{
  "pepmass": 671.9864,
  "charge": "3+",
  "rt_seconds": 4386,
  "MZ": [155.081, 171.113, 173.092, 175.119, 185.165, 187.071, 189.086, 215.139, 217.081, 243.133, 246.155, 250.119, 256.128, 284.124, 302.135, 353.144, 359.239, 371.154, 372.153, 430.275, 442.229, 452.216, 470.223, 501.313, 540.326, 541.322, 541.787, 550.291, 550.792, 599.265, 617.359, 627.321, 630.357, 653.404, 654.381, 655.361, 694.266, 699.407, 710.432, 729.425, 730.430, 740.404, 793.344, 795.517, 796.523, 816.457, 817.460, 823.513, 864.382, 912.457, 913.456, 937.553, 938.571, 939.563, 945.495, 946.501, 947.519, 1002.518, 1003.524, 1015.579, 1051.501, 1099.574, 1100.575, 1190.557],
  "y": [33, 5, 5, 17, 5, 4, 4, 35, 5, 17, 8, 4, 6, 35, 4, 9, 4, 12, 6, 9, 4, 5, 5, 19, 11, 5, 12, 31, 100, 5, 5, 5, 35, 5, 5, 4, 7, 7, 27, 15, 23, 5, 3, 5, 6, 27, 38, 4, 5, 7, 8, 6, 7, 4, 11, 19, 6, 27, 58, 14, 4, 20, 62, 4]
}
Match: [Carbamidomethyl]-HANPC[Carbamidomethyl]GVAVGANALEAYDK 25%
Observed mass: 2012.937 Da
Identified fragments: 1051.501 (y10), 694.266 (b6), 793.344 (b7), 864.382 (b8)

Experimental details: The sample under study is from Cupriavidus metallidurans CH34. Experimental condition: medium: Tris-buffered mineral salt medium with sodium gluconate. Digest: trypsin. The instrument was Orbitrap Exploris 480, and the fragmentation method was HCD.